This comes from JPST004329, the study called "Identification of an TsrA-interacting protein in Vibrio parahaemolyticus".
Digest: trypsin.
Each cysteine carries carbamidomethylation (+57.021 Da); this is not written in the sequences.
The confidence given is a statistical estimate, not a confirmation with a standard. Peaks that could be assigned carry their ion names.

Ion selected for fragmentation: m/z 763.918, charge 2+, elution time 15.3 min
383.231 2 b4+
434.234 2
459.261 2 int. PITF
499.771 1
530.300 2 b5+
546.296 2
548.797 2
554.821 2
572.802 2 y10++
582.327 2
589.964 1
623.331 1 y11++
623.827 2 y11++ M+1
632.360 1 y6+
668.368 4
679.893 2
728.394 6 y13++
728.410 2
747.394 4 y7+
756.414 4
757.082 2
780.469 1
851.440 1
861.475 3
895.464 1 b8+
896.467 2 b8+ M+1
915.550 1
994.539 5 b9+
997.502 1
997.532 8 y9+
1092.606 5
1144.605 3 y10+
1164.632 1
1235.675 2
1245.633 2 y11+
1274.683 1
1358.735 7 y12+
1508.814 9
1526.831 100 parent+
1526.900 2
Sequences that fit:
#1 APITFHLDVVSAEK (confidence 99%)
PTMs: none
Elemental formula: C70H111N17O21
Theoretical neutral mass: 1525.8140 Da
Share of listed intensity explained: 73%
Backbone bonds with an ion: 8 of 13
Neutral mass: 1525.821 Da
Order not fixed by the main ion series: H6-L7, V10-K14